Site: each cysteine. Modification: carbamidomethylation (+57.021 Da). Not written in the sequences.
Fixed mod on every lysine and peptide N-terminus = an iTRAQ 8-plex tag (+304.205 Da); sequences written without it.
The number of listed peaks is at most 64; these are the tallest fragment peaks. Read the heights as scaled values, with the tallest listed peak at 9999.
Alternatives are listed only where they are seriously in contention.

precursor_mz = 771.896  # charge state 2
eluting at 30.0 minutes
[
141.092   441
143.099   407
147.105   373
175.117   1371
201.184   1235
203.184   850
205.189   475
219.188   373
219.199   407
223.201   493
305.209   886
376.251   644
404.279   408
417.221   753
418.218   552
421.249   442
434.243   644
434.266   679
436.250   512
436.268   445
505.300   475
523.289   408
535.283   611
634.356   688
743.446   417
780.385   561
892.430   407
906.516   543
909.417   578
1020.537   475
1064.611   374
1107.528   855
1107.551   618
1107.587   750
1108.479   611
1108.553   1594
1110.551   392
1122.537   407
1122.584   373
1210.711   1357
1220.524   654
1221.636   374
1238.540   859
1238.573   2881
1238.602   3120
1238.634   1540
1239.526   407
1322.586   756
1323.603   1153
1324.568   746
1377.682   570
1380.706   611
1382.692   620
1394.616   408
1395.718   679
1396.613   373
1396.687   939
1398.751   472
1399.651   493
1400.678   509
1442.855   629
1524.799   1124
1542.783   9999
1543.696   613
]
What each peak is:
m/z 175.117: y1 +R
m/z 421.249: y3 +VF
m/z 634.356: y5 +VN
m/z 892.430: y7 +EE
m/z 1107.551: y9 +SQ
m/z 436.250: b1 +M
m/z 523.289: b2 +S
m/z 780.385: b4 +QE
m/z 909.417: b5 +E
m/z 1122.537: b7 +VN
m/z 1542.783: precursor
m/z 305.209: whole tag
Possible sequences:
1. MSQEEVNVFR [0.90]
Modifications: only the fixed ones
Elemental formula: C59[13C]7H107N18[15N]O21S
Calculated monoisotopic mass: 1541.7815 Da
Matched intensity: 30%
Bond coverage: 7 of 9
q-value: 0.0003
Protein match: Probable ATP-dependent RNA helicase DDX46 (DDX46, A0ABI7ZQW6)
Protein positions: 344-353
Species: Felis catus
Neutral mass: 1541.777 Da

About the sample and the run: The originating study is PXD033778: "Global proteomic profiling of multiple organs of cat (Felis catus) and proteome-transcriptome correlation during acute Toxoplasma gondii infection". In terms of species, the sample is from Felis catus. Sample conditions: time: 7 days post-infection. The proteins were cleaved with trypsin. The instrument in this experiment was TripleTOF 5600.